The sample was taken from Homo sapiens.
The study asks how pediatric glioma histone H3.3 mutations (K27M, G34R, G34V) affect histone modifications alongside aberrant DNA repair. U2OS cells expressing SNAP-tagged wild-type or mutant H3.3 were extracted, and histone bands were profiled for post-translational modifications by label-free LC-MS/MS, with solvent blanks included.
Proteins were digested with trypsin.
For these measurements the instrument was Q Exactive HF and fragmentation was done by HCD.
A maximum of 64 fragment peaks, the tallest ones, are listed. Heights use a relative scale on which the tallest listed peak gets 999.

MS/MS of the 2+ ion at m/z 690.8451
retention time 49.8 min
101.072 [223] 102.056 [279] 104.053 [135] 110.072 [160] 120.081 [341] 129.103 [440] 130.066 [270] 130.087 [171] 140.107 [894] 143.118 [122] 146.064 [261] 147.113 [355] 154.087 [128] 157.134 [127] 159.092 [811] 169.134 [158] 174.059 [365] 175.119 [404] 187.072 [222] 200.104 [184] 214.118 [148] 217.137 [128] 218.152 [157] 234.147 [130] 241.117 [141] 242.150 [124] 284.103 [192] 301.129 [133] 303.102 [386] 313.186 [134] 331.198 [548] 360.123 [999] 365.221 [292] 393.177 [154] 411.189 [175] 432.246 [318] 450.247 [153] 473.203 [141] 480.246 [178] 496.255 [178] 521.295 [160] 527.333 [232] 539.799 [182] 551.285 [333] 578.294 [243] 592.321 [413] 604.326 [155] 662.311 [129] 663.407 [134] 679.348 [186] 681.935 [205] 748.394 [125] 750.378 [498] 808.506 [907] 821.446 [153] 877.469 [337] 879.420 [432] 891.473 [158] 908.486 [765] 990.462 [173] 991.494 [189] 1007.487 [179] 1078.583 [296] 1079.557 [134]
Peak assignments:
m/z 147.113: y1
m/z 234.147: y2
m/z 331.198: y3
m/z 432.246: y4
m/z 821.446: y7
m/z 908.486: y8
m/z 1078.583: y10
m/z 539.799: y10++
m/z 604.326: y11++
m/z 174.059: b1
m/z 303.102: b2
m/z 360.123: b3
m/z 473.203: b4
m/z 129.103: y1-H2O
m/z 130.087: y1-NH3
m/z 313.186: y3-H2O
m/z 146.064: a1
m/z 102.056: immonium E
m/z 104.053: immonium M
m/z 120.081: immonium F
Candidate: [+42.0106]-MEGISNFKTPSK [99%]
PTMs: acetylation on the N-terminus
Calculated monoisotopic mass: 1379.6755 Da
Intensity explained: 37%
From protein: Lymphokine-activated killer T-cell-originated protein kinase (PBK, Q96KB5)
Position in protein: 1-12
Neutral mass: 1379.676 Da